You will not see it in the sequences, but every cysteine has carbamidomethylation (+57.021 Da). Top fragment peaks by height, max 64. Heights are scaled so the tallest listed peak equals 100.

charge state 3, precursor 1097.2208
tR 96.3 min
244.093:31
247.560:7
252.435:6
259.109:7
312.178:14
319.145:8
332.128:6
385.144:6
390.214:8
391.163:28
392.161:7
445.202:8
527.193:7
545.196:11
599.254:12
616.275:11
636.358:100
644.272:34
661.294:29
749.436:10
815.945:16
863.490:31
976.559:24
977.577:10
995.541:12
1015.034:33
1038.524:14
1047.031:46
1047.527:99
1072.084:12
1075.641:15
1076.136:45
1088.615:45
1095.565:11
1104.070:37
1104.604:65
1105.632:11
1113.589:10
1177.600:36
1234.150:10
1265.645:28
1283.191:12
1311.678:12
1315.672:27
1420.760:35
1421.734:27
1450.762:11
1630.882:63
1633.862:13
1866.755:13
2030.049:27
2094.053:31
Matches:
- NEFGNVYLFLPSM[Oxidation]MPIGCVQLNLPNLHR [about even, 45%]
- NEFGNVYLFLPSMM[Oxidation]PIGCVQLNLPNLHR [about even, 45%]
The peaks do not settle the modification site.
Protein: DNA repair protein complementing XP-C cells (XPC, Q01831)
Species: Homo sapiens
Fragment annotation for the leading candidate: 312.178 y2 | 636.358 y5 | 749.436 y6 | 863.490 y7 | 976.559 y8 | 1420.760 y12 | 1630.882 y14 | 815.945 y14++ | 1047.031 y18++ | 1421.734 y24++ | 244.093 b2 | 391.163 b3 | 661.294 b6 | 1015.034 y18-CH4SO++ | 1038.524 y18-NH3++ | 545.196 b5-NH3 | 644.272 b6-NH3 | 332.128 internal PSM[Oxidation] | 1047.527 y18++ 13C

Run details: Source organism: Homo sapiens. The digest was prepared with trypsin. How were the ions fragmented? By HCD.